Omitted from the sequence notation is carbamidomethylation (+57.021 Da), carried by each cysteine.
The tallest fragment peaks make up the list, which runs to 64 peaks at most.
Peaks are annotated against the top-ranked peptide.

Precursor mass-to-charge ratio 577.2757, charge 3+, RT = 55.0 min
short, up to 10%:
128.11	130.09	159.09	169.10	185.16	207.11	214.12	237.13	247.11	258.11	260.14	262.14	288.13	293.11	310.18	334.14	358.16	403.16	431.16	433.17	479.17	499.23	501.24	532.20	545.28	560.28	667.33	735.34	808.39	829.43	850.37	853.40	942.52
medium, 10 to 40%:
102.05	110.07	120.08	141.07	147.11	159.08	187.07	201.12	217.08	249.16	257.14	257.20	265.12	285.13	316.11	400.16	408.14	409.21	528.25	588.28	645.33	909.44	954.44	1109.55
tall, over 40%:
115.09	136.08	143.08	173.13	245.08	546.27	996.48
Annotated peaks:
  147.11 y1
  262.14 y2
  409.21 y3
  546.27 y4
  645.33 y5
  808.39 y6
  909.44 y7
  996.48 y8
  1109.55 y9
  143.08 b2
  214.12 b3
  130.09 y1-NH3
  528.25 y4-H2O
  265.12 y4-NH3^2+
  115.09 a2
  159.08 int. AD-CO
  173.13 int. IS-CO
  187.07 int. AD
  201.12 int. IS
  217.08 int. DE-CO
  237.13 int. VH
  245.08 int. DE
  257.14 int. HF-CO
  258.11 int. AAD
  285.13 int. HF
  293.11 int. EY
  316.11 int. ADE
  408.14 int. DEY
  499.23 int. VHFD
  501.24 int. TYVH
  102.05 imm E
  110.07 imm H
  120.08 imm F
  136.08 imm Y
Leading candidate: AAADEYISTYVHFDK
Assignment confidence: 99%
Runners-up: none
Mods: none | Formula: C79H112N18O26 | Error: +3.3 ppm | Share of listed intensity explained: 79% | Backbone bonds with an ion: 11 of 14 | Protein match: Elongation factor Ts (tsf, A0A0B7GS02) | Location: 136-150 | Observed mass: 1728.805 Da | Residues whose order the peaks leave open: D4-Y6

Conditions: Sample details: material: cell pellet. The protease here was trypsin. MS/MS acquired on Q Exactive.